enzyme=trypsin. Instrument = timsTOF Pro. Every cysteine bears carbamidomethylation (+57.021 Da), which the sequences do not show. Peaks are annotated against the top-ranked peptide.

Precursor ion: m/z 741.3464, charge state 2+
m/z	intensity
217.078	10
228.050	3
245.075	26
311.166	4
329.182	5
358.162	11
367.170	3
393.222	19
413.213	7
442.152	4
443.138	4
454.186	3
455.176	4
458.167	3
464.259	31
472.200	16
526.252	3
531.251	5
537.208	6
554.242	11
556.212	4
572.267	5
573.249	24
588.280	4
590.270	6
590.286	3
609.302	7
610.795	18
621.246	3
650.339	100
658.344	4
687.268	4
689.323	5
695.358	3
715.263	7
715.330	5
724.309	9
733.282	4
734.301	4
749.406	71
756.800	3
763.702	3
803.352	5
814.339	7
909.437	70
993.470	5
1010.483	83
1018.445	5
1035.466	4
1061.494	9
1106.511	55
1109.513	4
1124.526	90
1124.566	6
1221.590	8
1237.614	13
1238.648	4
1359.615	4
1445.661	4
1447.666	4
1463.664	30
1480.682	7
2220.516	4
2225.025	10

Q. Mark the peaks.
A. 393.222: y3, 464.259: y4, 650.339: y5, 749.406: y6, 909.437: y7, 1010.483: y8, 1124.526: y9, 1237.614: y10, 245.075: b2, 358.162: b3, 472.200: b4, 573.249: b5, 733.282: b6, 993.470: y8-NH3, 1106.511: y9-H2O, 610.795: y10-NH3^2, 454.186: b4-H2O, 455.176: b4-NH3, 715.263: b6-H2O, 814.339: b7-H2O, 217.078: a2, 329.182: internal INT

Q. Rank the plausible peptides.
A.
  DEINTCVWAFAR: 99%